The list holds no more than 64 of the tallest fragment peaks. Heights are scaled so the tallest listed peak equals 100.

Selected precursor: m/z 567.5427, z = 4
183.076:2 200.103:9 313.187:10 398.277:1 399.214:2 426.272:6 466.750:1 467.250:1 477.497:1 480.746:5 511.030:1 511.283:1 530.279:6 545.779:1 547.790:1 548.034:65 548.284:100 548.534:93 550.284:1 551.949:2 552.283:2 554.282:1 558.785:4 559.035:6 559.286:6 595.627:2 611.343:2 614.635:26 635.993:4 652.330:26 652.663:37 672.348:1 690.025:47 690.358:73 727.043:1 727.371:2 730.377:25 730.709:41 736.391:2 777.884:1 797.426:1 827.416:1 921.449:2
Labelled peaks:
m/z 183.076: b(2)-17
m/z 200.103: b(2)
m/z 313.187: b(3)
m/z 398.277: a(4)
m/z 426.272: b(4)
m/z 551.949: y(13)^3
m/z 552.283: y(13)^3 13C
m/z 595.627: y(14)^3
m/z 614.635: y(15)^3
m/z 652.330: y(16)^3
m/z 652.663: y(16)^3 13C
m/z 690.025: y(17)^3
m/z 690.358: y(17)^3 13C
m/z 777.884: y(12)^2
m/z 827.416: y(13)^2
m/z 921.449: y(15)^2
Top hit: AQLLGMVC[Carbamidomethyl]EVRPQVHPNYR
P(correct): 0.80
Not ruled out: something else (confidence 0.20)

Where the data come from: The origin of the sample is Mus musculus. The sample: run type: fraction series; strain: C57BL/6; material: hippocampus; extract: synaptosome fraction; treatment: DSSO cross-linking; fraction: SCX fraction 19. Proteins were subjected to digestion with trypsin. MS/MS on LTQ Orbitrap Elite, fragmentation by CID.